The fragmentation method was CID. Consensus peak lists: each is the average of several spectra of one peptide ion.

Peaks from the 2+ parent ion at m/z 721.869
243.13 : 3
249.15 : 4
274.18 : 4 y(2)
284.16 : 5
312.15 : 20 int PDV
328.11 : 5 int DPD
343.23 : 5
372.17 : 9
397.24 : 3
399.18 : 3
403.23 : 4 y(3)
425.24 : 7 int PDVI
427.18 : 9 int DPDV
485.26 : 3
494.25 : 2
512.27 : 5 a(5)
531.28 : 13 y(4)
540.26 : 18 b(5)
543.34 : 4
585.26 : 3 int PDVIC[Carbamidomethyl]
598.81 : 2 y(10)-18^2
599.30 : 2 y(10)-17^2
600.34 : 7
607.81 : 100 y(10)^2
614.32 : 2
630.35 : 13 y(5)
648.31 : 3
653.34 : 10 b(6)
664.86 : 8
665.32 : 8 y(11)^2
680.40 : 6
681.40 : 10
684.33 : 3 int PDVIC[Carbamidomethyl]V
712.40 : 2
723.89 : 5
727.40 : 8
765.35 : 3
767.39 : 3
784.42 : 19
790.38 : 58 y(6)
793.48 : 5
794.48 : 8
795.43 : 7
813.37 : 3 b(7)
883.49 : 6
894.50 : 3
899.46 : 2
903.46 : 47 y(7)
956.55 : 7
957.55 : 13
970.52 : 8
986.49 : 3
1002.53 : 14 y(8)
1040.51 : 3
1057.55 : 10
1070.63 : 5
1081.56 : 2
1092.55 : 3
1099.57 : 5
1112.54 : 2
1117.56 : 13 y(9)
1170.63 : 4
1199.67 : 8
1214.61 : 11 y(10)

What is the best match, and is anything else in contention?
LDPDVIC[Carbamidomethyl]VQEVR
Estimated confidence: 99%

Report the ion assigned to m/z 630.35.
That peak, m/z 630.35, is y(5): the last 5 residues (VQEVR), charge 1+.